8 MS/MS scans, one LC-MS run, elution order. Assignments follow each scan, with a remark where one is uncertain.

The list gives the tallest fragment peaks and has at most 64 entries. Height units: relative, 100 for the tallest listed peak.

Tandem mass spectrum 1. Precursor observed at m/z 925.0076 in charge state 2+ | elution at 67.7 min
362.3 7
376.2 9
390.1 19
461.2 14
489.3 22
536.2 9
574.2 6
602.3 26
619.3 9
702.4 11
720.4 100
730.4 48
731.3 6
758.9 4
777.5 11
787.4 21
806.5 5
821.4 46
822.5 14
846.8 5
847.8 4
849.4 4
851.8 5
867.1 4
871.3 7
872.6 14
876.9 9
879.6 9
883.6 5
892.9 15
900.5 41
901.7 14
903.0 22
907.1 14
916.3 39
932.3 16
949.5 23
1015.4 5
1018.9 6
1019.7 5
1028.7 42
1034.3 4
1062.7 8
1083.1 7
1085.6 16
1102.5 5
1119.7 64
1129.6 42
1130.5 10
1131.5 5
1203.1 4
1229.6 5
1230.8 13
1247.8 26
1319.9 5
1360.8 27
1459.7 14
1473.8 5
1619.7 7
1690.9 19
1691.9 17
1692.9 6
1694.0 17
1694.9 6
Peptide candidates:
  [TMT6plex]-C[Carbamidomethyl]VLQGLQTPSC[Carbamidomethyl]K[TMT6plex] (very strong)
PTMs: a TMT 6/10/11-plex tag on the N-terminus, carbamidomethylation on C1, carbamidomethylation on C11 and a TMT 6/10/11-plex tag on K12; Formula: C73[13C]8H139N19[15N]2O23S2; Precursor error: +0.2 ppm; Explained intensity: 71%; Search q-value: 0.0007; Residues the ladder does not order: P9-S10
Fragment ions:
362.3  a1
376.2  y1
390.1  b1
461.2  a2
489.3  b2
536.2  y2
574.2  a3
602.3  b3
702.4  a4 or y4-H2O
720.4  y4
730.4  b4
731.3  b4 isotope
787.4  b5
821.4  y5
822.5  y5 isotope
883.6  b6-NH3
900.5  b6
901.7  b6 isotope
916.3  parent-H2O++
949.5  y6
1028.7  b7
1062.7  y7
1102.5  y8-NH3
1119.7  y8
1129.6  b8
1130.5  b8 isotope
1229.6  y9-H2O
1247.8  y9
1360.8  y10
1459.7  y11
1473.8  b11

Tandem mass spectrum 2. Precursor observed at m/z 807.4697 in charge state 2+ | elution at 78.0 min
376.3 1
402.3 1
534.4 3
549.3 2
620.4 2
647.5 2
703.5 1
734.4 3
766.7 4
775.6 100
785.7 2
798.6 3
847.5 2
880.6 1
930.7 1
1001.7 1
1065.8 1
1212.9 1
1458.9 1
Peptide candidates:
  [TMT6plex]-TAFAM[Oxidation]LSLGTK[TMT6plex] (strong)
PTMs: a TMT 6/10/11-plex tag on the N-terminus, oxidation on M5 and a TMT 6/10/11-plex tag on K11; Formula: C67[13C]8H126N14[15N]2O20S; Precursor error: -1.0 ppm; Explained intensity: 12%; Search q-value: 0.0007; Residues the ladder does not order: T1-A2, F3-A4, M5-L6, G9-T10
Fragment ions:
376.3  y1
402.3  b2
534.4  y3
620.4  b4
647.5  y4
734.4  y5
798.6  parent-H2O++
880.6  b6

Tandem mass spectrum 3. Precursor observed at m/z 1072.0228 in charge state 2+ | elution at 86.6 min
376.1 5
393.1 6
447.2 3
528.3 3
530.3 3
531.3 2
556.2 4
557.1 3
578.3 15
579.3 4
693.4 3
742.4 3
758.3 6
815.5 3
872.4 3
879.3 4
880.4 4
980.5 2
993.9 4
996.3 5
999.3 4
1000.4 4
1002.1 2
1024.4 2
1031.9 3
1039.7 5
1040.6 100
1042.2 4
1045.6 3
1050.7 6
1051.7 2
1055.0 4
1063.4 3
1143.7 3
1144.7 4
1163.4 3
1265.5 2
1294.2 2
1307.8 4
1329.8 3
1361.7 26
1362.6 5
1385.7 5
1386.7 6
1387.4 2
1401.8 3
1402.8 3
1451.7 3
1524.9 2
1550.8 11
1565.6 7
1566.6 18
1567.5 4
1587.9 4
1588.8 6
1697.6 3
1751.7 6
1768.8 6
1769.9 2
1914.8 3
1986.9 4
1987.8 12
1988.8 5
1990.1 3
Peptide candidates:
  [TMT6plex]-YYW[Oxidation]GGQYTWDMAK[TMT6plex] (moderate)
Fragment ions:
376.1  y1
393.1  b1
447.2  y2
528.3  a2
556.2  b2
578.3  y3
579.3  y3 isotope
693.4  y4
758.3  b3
815.5  b4
872.4  b5
879.3  y5
980.5  y6
1000.4  b6
1163.4  b7
1385.7  y10
1565.6  b10

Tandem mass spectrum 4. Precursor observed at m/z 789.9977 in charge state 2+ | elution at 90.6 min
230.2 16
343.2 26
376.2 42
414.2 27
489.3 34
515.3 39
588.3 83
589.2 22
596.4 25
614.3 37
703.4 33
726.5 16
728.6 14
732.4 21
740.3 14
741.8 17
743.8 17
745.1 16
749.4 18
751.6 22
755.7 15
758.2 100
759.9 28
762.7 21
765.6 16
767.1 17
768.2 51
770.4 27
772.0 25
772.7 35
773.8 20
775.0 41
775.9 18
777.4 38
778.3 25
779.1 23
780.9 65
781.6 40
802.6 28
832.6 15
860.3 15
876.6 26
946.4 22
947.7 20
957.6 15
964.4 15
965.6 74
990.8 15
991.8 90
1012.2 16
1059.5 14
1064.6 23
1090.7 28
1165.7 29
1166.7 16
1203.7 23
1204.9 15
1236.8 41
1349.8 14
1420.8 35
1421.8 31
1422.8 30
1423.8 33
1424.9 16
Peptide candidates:
  [TMT6plex]-LATVYVDVLK[TMT6plex] (very strong)
PTMs: a TMT 6/10/11-plex tag on the N-terminus and a TMT 6/10/11-plex tag on K10; Formula: C69[13C]8H129N13[15N]2O19; Precursor error: +0.6 ppm; Explained intensity: 43%; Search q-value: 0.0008; Residues the ladder does not order: none
Fragment ions:
343.2  b1
376.2  y1
414.2  b2
489.3  y2
515.3  b3
588.3  y3
589.2  y3 isotope
596.4  b4-H2O
614.3  b4
703.4  y4
749.4  a5
777.4  b5
780.9  parent-H2O++
802.6  y5
876.6  b6
965.6  y6
1064.6  y7
1090.7  b8
1165.7  y8
1166.7  y8 isotope
1203.7  b9
1204.9  b9 isotope
1236.8  y9

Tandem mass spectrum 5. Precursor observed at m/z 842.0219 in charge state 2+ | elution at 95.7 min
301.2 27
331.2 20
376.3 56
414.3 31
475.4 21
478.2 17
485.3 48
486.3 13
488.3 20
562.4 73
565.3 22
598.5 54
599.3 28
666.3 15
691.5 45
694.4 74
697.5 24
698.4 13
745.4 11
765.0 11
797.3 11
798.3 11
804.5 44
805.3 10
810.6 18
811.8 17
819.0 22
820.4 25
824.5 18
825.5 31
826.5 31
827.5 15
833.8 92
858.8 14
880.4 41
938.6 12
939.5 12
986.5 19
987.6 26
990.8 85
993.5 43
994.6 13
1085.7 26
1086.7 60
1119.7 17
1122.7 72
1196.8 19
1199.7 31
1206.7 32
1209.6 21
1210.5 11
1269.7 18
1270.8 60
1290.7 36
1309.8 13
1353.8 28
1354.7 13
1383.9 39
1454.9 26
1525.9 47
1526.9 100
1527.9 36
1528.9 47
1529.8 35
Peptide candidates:
  [TMT6plex]-AIAIVQLQELSLR (very strong)
PTMs: a TMT 6/10/11-plex tag on the N-terminus; Formula: C73[13C]4H136N19[15N]O21; Precursor error: -0.1 ppm; Explained intensity: 19%; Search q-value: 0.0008; Residues the ladder does not order: Q8-E9, L10-R13
Fragment ions:
301.2  b1
414.3  b2
485.3  b3
486.3  b3 isotope
488.3  y4
598.5  b4
599.3  b4 isotope
697.5  b5
698.4  b5 isotope
745.4  y6
825.5  b6
858.8  y7
938.6  b7
986.5  y8
1085.7  y9
1269.7  y11

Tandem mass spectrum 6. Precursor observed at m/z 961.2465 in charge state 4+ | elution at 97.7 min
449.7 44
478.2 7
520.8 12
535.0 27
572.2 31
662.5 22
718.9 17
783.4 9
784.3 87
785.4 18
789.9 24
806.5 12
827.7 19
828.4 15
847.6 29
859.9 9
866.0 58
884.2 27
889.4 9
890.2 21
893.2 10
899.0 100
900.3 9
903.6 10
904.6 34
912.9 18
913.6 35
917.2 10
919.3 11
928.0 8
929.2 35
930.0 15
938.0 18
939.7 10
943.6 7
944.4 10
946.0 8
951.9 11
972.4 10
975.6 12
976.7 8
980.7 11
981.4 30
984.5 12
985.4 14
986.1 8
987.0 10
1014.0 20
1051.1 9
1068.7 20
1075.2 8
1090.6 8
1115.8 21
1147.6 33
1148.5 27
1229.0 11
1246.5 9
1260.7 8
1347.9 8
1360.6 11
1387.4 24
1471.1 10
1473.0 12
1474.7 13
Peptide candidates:
  [TMT6plex]-K[TMT6plex]VPDGLPSALEQLYMEHNNVYTVPDSYFR via the M+1 peak (strong)
PTMs: a TMT 6/10/11-plex tag on the N-terminus and a TMT 6/10/11-plex tag on K1; Formula: C169[13C]8H268N40[15N]2O51S; Explained intensity: 53%; Residues the ladder does not order: K1-D4, P7-A9, E11-Q12, L13-M15, T22-V23, P24-D25, S26-R29
Fragment ions:
449.7  b4++
478.2  b5++
535.0  b6++
572.2  y4
662.5  b9++
718.9  b10++
784.3  y6
785.4  y6 isotope
806.5  y13++
847.6  b12++
866.0  b19+++
899.0  b20+++
984.5  y8
1051.1  b15++
1068.7  b6
1090.6  b25+++
1115.8  b16++
1147.6  y9
1148.5  y9 isotope
1246.5  y10
1347.9  b20++
1360.6  y11
1387.4  y23++
1474.7  y12

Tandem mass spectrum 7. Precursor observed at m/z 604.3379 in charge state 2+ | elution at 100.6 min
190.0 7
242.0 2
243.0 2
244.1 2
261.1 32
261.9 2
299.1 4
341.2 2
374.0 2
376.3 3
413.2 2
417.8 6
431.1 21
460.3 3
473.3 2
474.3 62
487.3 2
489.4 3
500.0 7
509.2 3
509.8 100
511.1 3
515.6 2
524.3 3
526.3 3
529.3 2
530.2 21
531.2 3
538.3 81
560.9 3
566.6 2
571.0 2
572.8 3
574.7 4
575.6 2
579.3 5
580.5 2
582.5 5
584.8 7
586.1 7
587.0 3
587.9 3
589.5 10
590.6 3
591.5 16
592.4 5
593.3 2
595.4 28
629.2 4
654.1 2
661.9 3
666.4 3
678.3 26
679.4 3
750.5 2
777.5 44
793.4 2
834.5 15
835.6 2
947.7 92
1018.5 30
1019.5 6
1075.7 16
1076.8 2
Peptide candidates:
  [TMT6plex]-WYVVGLAGN (very strong)
PTMs: a TMT 6/10/11-plex tag on the N-terminus; Formula: C55[13C]4H87N12[15N]O14; Precursor error: +1.0 ppm; Explained intensity: 36%; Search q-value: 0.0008; Residues the ladder does not order: W1-Y2
Fragment ions:
190.0  y2
243.0  y3-H2O
244.1  y3-NH3
261.1  y3
413.2  y5-H2O
431.1  y5
530.2  y6
531.2  y6 isotope
579.3  b2
595.4  parent-H2O++
678.3  b3
679.4  b3 isotope
777.5  b4
834.5  b5
835.6  b5 isotope
1018.5  b7
1019.5  b7 isotope
1075.7  b8
1076.8  b8 isotope

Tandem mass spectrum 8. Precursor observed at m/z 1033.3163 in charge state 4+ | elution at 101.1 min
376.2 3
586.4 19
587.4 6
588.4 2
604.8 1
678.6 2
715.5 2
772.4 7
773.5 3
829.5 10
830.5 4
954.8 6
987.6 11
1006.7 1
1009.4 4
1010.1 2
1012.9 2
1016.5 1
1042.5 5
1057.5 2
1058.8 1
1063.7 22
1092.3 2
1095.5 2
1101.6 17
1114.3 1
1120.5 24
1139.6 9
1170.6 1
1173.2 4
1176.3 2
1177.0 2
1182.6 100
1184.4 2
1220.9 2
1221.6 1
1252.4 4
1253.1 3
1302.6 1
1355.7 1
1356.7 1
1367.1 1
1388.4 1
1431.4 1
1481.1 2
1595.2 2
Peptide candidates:
  [TMT6plex]-LHNLNSNWFPEGSK[TMT6plex]PFIYQEVIDLGGEPIK[TMT6plex] via the M+1 peak (weak)
  [TMT6plex]-LHN[Deamidated]LNSNWFPEGSK[TMT6plex]PFIYQEVIDLGGEPIK[TMT6plex] (very weak)
  [TMT6plex]-LHNLN[Deamidated]SNWFPEGSK[TMT6plex]PFIYQEVIDLGGEPIK[TMT6plex] (very weak)
  [TMT6plex]-LHNLNSN[Deamidated]WFPEGSK[TMT6plex]PFIYQEVIDLGGEPIK[TMT6plex] (very weak)
Fragment ions, taking the likeliest candidate:
376.2  y1
586.4  y3
587.4  y3 isotope
715.5  y4
772.4  y5
773.5  y5 isotope
829.5  y6
830.5  y6 isotope
987.6  b21+++
1042.5  b14++
1355.7  b9
1356.7  b9 isotope

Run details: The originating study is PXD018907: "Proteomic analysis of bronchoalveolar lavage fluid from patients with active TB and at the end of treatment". The sample was taken from Homo sapiens. BALF supernatant filtered, concentrated, albumin/IgG depleted, acetone precipitated, FASP trypsin digestion, TMT 10-plex labelling, pooled, C18 StageTip high-pH fractionation (10 fractions); nanoLC C18, Orbitrap Fusion Lumos, positive DDA SPS-MS3. Recorded for this sample: material: bronchoalveolar lavage fluid supernatant; mixed groups: active TB pretreatment and end of treatment in one TMT set; extract: albumin and IgG depleted, C18 StageTip fractionated peptides; fraction: fraction 8. Enzymatic digestion was performed using trypsin. Instrument: Orbitrap Fusion Lumos; fragmentation: CID. The fragment scans are low resolution (about ±0.5 m/z).